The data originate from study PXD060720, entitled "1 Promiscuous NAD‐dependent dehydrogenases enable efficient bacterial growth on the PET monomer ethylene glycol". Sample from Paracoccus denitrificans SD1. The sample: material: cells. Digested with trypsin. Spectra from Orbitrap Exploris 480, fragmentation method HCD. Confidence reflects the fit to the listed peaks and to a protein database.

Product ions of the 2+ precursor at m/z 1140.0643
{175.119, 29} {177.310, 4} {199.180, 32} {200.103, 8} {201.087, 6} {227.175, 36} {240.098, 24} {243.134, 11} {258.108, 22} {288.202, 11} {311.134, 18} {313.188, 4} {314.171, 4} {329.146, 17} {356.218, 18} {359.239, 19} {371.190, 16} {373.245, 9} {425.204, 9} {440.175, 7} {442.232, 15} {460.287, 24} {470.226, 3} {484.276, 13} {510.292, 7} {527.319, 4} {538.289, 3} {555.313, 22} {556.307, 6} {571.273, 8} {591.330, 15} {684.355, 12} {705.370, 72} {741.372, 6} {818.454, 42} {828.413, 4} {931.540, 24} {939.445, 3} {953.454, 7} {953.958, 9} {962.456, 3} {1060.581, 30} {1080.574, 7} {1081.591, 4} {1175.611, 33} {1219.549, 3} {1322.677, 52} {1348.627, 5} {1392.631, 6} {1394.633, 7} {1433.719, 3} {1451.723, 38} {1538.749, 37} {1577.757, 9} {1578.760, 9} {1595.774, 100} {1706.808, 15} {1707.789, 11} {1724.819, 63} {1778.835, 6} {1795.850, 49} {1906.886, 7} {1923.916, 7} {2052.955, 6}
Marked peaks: 175.119 = y(1), 288.202 = y(2), 359.239 = y(3), 460.287 = y(4), 591.330 = y(5), 705.370 = y(6), 818.454 = y(7), 931.540 = y(8), 1060.581 = y(9), 1175.611 = y(10), 1322.677 = y(11), 1451.723 = y(12), 1538.749 = y(13), 1595.774 = y(14), 1724.819 = y(15), 1795.850 = y(16), 1923.916 = y(17), 962.456 = y(17)^2+, 2052.955 = y(18), 227.175 = b(2), 356.218 = b(3), 484.276 = b(4), 555.313 = b(5), 684.355 = b(6), 741.372 = b(7), 828.413 = b(8), 1219.549 = b(11), 1433.719 = y(12)-H2O, 1577.757 = y(14)-H2O, 1578.760 = y(14)-NH3, 1706.808 = y(15)-H2O, 1707.789 = y(15)-NH3, 1778.835 = y(16)-NH3, 1906.886 = y(17)-NH3, 953.454 = y(17)-H2O^2+, 538.289 = b(5)-NH3, 939.445 = b(9)-H2O, 199.180 = a(2), 527.319 = a(5), 200.103 = int QA, 201.087 = int AE, 240.098 = int EQ-H2O, 243.134 = int LE, 258.108 = int EQ, 311.134 = int EQA-H2O, 329.146 = int EQA, 371.190 = int LEQ, 442.232 = int LEQA, 953.958 = y(17)-H2O^2+ isotope
Sequence: LLEQAEGSEFDELINMTALR [0.99]
Calculated mass: 2278.1151 Da | Share of listed intensity explained: 92%